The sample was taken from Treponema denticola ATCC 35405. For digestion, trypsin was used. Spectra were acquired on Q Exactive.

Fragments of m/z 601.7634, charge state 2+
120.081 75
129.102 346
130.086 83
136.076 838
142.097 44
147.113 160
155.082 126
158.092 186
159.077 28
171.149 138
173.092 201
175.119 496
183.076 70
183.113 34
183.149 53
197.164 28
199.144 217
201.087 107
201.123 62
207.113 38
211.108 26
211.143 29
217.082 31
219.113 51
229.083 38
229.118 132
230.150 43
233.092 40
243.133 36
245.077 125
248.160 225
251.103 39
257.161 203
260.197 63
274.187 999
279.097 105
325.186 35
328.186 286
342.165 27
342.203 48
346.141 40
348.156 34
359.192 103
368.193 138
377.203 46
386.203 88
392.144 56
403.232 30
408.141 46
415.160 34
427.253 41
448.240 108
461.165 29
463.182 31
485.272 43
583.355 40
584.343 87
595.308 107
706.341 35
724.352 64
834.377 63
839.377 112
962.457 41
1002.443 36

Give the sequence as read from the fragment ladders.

Precursor m/z 601.7634, charge 2+, neutral mass 1201.512 Da.

y series from the C-terminal end, starting value H2O + H+ (19.018):
y1 147.113: +128.095 = K
y2 248.160: +101.047 = T
y3 377.203: +129.043 = E
y4 448.240: +71.037 = A
y5 595.308: +147.068 = F
y6 724.352: +129.044 = E
y7 839.377: +115.025 = D
y8 1002.443: +163.066 = Y
Final y -> MH+: 200.08 = perhaps A + E (order unknown)

Sequence with mass gaps: {200.08}YDEFAETK.

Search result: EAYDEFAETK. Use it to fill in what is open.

EA accounts for the 200.08 gap (calc. 200.080).
The whole peptide comes to 1201.514 Da, against 1201.512 measured.

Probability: 99%
Explained peaks: 120.081: F immonium; 129.102: y1-H2O+; 130.086: y1-NH3+; 136.076: Y immonium; 147.113: y1+; 173.092: a2+; 183.076: b2-H2O+; 201.087: b2+; 230.150: y2-H2O+; 248.160: y2+; 346.141: b3-H2O+; 348.156: int. EFA; 359.192: y3-H2O+; 377.203: y3+; 392.144: int. DEF; 408.141: int. YDE; 448.240: y4+; 461.165: b4-H2O+; 463.182: int. DEFA; 595.308: y5+; 706.341: y6-H2O+; 724.352: y6+; 839.377: y7+; 1002.443: y8+